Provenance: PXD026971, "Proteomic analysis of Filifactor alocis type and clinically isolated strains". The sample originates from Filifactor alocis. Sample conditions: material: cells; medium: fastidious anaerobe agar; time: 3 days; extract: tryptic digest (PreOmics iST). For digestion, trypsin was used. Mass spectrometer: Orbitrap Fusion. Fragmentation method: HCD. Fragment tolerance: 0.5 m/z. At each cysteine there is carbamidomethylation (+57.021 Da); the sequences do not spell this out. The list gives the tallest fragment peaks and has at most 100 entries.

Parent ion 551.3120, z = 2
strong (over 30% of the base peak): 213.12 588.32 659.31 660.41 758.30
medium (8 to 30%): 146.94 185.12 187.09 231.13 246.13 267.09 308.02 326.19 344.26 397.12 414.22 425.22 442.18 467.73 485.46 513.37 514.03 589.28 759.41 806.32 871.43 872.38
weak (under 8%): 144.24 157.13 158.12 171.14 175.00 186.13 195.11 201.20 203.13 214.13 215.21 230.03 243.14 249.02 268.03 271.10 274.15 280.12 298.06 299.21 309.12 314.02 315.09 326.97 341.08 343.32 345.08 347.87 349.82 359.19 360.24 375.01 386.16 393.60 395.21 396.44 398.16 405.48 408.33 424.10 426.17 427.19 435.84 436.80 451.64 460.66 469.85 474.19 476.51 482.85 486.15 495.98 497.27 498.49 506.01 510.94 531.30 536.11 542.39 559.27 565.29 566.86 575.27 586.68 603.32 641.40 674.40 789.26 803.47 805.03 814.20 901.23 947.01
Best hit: ETLVAGGDLVK (0.99)
Modified residues: none
Chemical formula: C48H84N12O17
Intensity explained: 50%
Cleavages seen: 9 of 10
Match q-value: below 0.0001
Protein match: 1-deoxy-D-xylulose 5-phosphate reductoisomerase (dxr, D6GQE8)
Organism: Filifactor alocis
Fragment matches:
m/z 659.31: y7
m/z 588.32: y6
m/z 758.30: y8
m/z 213.12: b2-H2O
m/z 660.41: y7 iso1
m/z 589.28: y6 iso1
m/z 326.19: b3-H2O
m/z 344.26: b3
m/z 759.41: y8 iso1
m/z 231.13: b2
m/z 871.43: y9
m/z 146.94: y1
m/z 425.22: b4-H2O
m/z 514.03: b5
m/z 246.13: y2
m/z 531.30: y5
m/z 359.19: y3
m/z 474.19: y4
m/z 203.13: a2
m/z 641.40: y7-H2O
m/z 426.17: b4-H2O iso1